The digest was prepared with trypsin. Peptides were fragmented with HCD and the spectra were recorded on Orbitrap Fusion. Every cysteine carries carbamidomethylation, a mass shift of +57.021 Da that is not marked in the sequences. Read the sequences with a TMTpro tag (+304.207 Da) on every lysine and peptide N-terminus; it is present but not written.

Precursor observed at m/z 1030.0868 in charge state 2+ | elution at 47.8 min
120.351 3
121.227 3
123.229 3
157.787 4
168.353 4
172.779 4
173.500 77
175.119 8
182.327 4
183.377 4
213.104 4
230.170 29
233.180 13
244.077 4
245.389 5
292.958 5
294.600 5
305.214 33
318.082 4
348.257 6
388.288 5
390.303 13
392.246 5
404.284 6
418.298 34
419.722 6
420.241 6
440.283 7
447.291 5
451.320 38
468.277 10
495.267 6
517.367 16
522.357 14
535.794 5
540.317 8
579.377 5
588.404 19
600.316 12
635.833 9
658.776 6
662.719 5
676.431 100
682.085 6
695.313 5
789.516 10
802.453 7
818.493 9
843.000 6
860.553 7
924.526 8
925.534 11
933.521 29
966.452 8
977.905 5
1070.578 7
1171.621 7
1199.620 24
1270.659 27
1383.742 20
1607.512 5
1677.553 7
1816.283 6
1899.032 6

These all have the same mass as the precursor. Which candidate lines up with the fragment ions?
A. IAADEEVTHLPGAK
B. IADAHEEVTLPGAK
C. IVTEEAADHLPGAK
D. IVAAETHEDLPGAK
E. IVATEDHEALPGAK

E fits best. Matched b and y ions per candidate: 9 for A, 9 for B, 10 for C, 11 for D and 18 for E.

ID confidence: firm
Assignments: {"whole tag": 305.214, "a1": 390.303, "b1": 418.298, "y1": 451.320, "b2": 517.367, "y2": 522.357, "b7^2": 535.794, "y3": 579.377, "b3": 588.404, "b8^2": 600.316, "b9^2": 635.833, "y4": 676.431, "y5": 789.516, "b5": 818.493, "y6": 860.553, "b6": 933.521, "b7": 1070.578, "a8": 1171.621, "b8": 1199.620, "b9": 1270.659, "b10": 1383.742}